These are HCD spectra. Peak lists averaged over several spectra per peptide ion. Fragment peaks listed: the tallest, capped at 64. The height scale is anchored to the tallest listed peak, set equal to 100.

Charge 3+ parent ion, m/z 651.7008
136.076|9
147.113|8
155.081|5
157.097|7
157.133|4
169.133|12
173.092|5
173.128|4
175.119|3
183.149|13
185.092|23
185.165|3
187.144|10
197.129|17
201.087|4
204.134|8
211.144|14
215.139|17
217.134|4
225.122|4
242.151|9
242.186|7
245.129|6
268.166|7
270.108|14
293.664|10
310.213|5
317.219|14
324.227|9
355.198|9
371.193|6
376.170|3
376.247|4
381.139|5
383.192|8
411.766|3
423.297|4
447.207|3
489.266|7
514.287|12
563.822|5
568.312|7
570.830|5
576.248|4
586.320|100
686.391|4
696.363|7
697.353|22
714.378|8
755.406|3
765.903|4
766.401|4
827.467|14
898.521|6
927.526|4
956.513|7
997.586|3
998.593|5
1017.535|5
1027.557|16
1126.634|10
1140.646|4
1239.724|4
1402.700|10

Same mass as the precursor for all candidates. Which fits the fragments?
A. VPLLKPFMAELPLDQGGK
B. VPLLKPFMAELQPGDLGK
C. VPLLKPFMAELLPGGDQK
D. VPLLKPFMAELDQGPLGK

B

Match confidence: firm
Ion assignments: 147.113 is y1, 155.081 is internal PG, 169.133 is a2, 173.092 is internal AE-28, 183.149 is internal PL-28, 197.129 is b2, 201.087 is internal AE, 204.134 is y2, 211.144 is internal PL, 217.134 is internal PF-28, 242.151 is internal LQ, 242.186 is internal LK, 245.129 is internal PF, 270.108 is internal PGD, 293.664 is y6^2+, 310.213 is b3, 317.219 is y3, 324.227 is internal PLL, 371.193 is internal ELQ, 376.170 is internal PFM, 383.192 is internal PGDL, 423.297 is b4, 447.207 is internal PFMA, 489.266 is y5, 563.822 is b10^2+, 568.312 is y6-18, 576.248 is internal PFMAE, 586.320 is y6, 696.363 is y7-18, 697.353 is y7-17, 714.378 is y7, 765.903 is y14^2+, 766.401 is y14^2+ iso1, 827.467 is y8, 927.526 is y17^2+, 956.513 is y9, 997.586 is b9, 1027.557 is y10, 1126.634 is b10, 1239.724 is b11, 1402.700 is y13